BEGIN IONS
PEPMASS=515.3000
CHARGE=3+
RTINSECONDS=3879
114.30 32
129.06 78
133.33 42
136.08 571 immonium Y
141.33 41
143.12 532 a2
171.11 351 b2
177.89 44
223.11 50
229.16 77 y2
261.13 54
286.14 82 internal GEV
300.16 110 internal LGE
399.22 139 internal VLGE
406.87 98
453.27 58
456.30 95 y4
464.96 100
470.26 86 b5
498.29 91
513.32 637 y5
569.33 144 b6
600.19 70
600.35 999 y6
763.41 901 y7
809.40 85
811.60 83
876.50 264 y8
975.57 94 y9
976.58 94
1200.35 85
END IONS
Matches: {"AVLGEVVLYSGARPL": "90%"}
Modifications: none | Mass error: +0.8 ppm | Share of listed intensity explained: 82% | Bond coverage: 9 of 14 | Observed mass: 1542.878 Da | Order not fixed by the main ion series: A1-V2, L3-E5, A12-R13, P14-L15

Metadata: Biological source: Homo sapiens. Which fragmentation method? HCD.